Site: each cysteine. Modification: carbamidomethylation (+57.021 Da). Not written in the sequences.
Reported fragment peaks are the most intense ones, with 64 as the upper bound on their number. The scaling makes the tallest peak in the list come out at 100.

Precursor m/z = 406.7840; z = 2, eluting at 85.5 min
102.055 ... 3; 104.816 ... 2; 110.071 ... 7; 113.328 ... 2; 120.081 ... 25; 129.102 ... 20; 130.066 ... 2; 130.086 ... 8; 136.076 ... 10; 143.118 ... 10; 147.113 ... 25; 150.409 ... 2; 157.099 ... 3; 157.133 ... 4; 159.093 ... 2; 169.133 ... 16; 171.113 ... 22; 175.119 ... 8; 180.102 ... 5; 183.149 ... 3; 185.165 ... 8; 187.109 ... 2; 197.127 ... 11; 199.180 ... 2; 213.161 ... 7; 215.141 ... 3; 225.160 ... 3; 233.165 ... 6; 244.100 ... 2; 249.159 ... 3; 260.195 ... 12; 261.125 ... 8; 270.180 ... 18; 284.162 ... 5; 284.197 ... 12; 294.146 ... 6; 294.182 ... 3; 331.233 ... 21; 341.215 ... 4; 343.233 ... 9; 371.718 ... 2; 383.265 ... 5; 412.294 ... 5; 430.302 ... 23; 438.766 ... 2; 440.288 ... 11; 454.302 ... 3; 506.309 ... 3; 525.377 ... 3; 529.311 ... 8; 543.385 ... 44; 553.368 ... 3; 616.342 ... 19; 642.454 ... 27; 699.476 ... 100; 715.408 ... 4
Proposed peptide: LGVLVALK (very strong, 99%)
Chemical formula: C39H73N9O9
Calculated monoisotopic mass: 811.5531 Da
Mass error: +0.4 ppm
Intensity explained: 63%
Backbone bonds with an ion: 7 of 7
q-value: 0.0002
Interpreted peaks: {"y7+": 699.48, "y5+": 543.39, "y6+": 642.45, "y1+": 147.11, "y4+": 430.30, "b2+": 171.11, "y3+": 331.23, "y1-H2O+": 129.10, "b3+": 270.18, "int. LVA": 284.20, "y2+": 260.20, "a2+": 143.12, "int. VL-CO": 185.17, "y1-NH3+": 130.09, "int. VL": 213.16, "b4+": 383.27, "y4-H2O+": 412.29, "a6+": 525.38, "b6+": 553.37}

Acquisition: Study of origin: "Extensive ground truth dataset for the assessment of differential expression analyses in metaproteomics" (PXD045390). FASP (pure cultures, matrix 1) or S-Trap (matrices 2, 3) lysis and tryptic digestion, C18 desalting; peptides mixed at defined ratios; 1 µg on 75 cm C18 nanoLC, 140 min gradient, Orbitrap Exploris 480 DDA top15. Protease used: trypsin. Fragmentation: HCD; instrument: Orbitrap Exploris 480.